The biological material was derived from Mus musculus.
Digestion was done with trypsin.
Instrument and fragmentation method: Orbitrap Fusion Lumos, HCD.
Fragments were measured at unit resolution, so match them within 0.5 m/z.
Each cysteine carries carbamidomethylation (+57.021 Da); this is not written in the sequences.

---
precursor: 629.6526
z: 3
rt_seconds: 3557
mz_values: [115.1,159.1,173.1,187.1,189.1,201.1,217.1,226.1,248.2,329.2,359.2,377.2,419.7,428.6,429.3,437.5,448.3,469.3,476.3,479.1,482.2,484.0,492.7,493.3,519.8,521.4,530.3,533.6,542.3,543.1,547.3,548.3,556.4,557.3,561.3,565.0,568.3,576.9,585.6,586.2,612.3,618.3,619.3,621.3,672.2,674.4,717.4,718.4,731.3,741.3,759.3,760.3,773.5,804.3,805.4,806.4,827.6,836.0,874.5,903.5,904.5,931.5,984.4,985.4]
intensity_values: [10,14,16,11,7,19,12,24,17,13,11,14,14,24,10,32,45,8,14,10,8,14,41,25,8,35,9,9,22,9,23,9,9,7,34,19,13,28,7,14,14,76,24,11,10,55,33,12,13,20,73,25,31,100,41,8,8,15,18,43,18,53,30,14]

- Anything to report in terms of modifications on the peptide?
  No reportable modification.

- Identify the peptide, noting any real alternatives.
  SEDRPSSPQVSVAAVETK
Estimated confidence: 99%

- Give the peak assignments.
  [(217.1, "b2"), (248.2, "y2"), (359.2, "y3-H2O or y7²⁺"), (377.2, "y3"), (428.6, "b8²⁺"), (476.3, "y4"), (492.7, "b9²⁺"), (530.3, "y5-NH3"), (542.3, "b10²⁺"), (547.3, "y5"), (548.3, "y5+i"), (565.0, "y11²⁺"), (576.9, "b11-H2O²⁺"), (586.2, "b11²⁺"), (618.3, "y6"), (619.3, "y6+i"), (672.2, "b6"), (717.4, "y7"), (718.4, "y7+i"), (731.3, "a7"), (741.3, "b7-H2O"), (759.3, "b7"), (760.3, "b7+i"), (804.3, "y8"), (805.4, "y8+i"), (836.0, "y16²⁺"), (903.5, "y9"), (904.5, "y9+i"), (984.4, "b9"), (985.4, "b9+i")]